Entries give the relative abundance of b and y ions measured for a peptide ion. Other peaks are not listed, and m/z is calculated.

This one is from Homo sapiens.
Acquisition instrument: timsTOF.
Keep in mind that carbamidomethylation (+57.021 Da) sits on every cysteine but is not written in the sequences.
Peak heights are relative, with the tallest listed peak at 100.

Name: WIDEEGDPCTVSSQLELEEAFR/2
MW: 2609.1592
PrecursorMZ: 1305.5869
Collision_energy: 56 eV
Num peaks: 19
322.19 81 y2
393.22 34 y3
415.20 83 b3
522.27 38 y4
544.24 100 b4
651.31 47 y5
673.28 95 b5
730.30 50 b6
764.39 41 y6
845.33 78 b7
893.44 10 y7
1006.52 24 y8
1102.41 45 b9
1134.58 70 y9
1203.46 20 b10
1221.61 21 y10
1302.53 50 b11
1308.64 56 y11
1389.56 10 b12

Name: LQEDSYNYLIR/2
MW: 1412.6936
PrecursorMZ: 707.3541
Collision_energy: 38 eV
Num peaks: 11
242.15 29 b2
371.19 28 b3
401.29 8 y3
486.22 26 b4
564.35 16 y4
678.39 42 y5
841.46 13 y6
928.49 18 y7
1043.52 14 y8
1172.56 100 y9
1300.62 14 y10

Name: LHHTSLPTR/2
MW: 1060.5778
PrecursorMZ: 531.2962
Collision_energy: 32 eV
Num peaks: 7
251.15 71 b2
388.21 96 b3
674.38 56 y6
786.43 100 b7
811.44 99 y7
887.47 83 b8
948.50 56 y8

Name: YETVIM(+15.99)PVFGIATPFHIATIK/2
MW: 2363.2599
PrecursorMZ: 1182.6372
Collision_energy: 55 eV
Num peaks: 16
293.11 61 b2
394.16 44 b3
432.28 44 y4
493.23 55 b4
545.37 83 y5
606.31 100 b5
682.42 42 y6
753.35 30 b6
926.55 43 y8
949.47 34 b8
1027.59 85 y9
1096.54 42 b9
1098.63 31 y10
1266.64 69 b11
1268.74 18 y12
1611.93 61 y15

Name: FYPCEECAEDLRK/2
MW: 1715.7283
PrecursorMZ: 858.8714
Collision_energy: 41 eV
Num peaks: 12
303.21 98 y2
416.30 62 y3
531.32 100 y4
660.37 80 y5
731.40 20 y6
826.31 95 b6
891.44 53 y7
1020.48 80 y8
1149.52 43 y9
1301.44 68 b10
1309.55 58 y10
1406.60 45 y11

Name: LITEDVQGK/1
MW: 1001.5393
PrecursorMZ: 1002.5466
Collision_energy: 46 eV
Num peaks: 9
328.22 95 b3
332.19 79 y3
431.26 67 y4
546.29 42 y5
572.29 66 b5
671.36 99 b6
776.38 47 y7
799.42 40 b7
856.44 100 b8

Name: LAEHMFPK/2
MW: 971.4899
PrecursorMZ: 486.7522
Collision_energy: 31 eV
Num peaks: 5
391.23 41 y3
522.27 52 y4
582.27 54 b5
659.33 58 y5
788.38 100 y6

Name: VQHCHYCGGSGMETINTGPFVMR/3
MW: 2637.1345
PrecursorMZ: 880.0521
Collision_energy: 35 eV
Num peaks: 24
306.16 38 y2
405.23 39 y3
413.18 58 b6(2+)
525.22 78 b4
552.30 100 y4
593.73 67 b10(2+)
622.24 62 b11(2+)
632.82 61 y11(2+)
649.35 36 y5
662.28 62 b5
687.76 86 b12(2+)
706.37 81 y6
752.28 53 b13(2+)
802.81 62 b14(2+)
807.42 17 y7
859.35 86 b15(2+)
916.37 38 b16(2+)
921.46 80 y8
966.89 46 b17(2+)
985.38 39 b7
1034.55 56 y9
1117.46 46 b20(2+)
1135.59 72 y10
1186.45 66 b10

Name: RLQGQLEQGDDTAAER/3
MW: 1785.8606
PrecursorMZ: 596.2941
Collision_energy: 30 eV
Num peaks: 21
375.20 29 y3
389.17 53 y7(2+)
398.25 31 b3
413.23 45 b7(2+)
446.24 37 y4
455.27 32 b4
481.71 54 y9(2+)
547.28 28 y5
583.33 100 b5
602.78 35 y11(2+)
662.31 26 y6
671.32 36 b12(2+)
696.42 33 b6
777.34 35 y7
825.46 59 b7
834.36 50 y8
953.52 20 b8
962.42 21 y9
1010.54 20 b9
1091.46 21 y10
1332.60 28 y12

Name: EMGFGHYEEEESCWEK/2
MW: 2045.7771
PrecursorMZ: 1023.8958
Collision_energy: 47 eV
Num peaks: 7
318.11 84 b3
622.27 50 y4
659.26 65 b6
709.30 100 y5
951.37 25 b8
1096.43 44 y8
1388.53 91 y10

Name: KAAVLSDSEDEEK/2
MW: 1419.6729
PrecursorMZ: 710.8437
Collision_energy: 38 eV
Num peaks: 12
271.18 100 b3
370.24 61 b4
520.22 39 y4
685.39 46 b7
736.30 44 y6
851.33 57 y7
938.36 35 y8
1016.49 43 b10
1051.44 83 y9
1145.53 50 b11
1221.55 62 y11
1292.59 8 y12

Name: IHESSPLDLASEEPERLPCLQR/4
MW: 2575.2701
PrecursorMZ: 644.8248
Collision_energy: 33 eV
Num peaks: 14
440.21 71 b8(2+)
471.77 42 y7(2+)
554.26 51 b5
584.82 58 y9(2+)
640.31 64 b12(2+)
649.34 90 y10(2+)
713.86 100 y11(2+)
757.38 30 y12(2+)
764.39 23 b7
786.43 24 y6
792.89 72 y13(2+)
879.42 30 b8
906.95 46 y15(2+)
942.53 5 y7

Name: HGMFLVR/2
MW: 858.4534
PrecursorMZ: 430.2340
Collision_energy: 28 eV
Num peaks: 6
274.19 30 y2
473.20 15 b4
534.34 20 y4
586.28 27 b5
665.38 22 y5
722.40 100 y6